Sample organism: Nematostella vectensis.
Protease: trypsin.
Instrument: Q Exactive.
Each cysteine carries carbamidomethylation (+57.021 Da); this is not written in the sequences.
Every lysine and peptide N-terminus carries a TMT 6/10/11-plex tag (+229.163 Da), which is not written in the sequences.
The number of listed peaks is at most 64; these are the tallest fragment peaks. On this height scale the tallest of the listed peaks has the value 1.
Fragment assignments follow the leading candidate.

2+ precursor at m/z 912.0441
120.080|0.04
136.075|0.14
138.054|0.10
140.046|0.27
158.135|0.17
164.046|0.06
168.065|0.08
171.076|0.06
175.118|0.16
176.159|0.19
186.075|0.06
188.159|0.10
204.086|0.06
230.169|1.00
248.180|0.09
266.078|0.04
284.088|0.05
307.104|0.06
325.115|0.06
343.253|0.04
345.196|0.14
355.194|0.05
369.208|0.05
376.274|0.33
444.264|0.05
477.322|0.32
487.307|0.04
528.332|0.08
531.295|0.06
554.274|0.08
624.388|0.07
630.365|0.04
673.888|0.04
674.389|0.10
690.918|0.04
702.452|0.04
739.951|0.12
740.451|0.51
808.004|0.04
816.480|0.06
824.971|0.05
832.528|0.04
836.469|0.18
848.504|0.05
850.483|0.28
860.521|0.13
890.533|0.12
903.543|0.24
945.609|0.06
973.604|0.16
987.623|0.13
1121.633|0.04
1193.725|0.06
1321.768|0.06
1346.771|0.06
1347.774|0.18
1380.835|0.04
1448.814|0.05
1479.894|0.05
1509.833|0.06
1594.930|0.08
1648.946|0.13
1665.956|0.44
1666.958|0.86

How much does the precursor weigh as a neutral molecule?
Multiplying (m/z − 1.00728) by 2 gives a neutral mass of 1822.074 Da.

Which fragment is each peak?
y1 (376.274) | y2 (477.322) | y5 (836.469) | y6 (1193.725) | y9²⁺ (739.951) | b1 (345.196) | b2 (444.264) | b3 (531.295) | b4 (630.365) | b5 (987.623) | b8 (1346.771) | b8²⁺ (673.888) | imm(F) (120.080) | tag ion (230.169)

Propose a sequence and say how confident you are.
DVSVKPFDTK - very strong

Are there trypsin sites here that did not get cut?
Zero missed sites.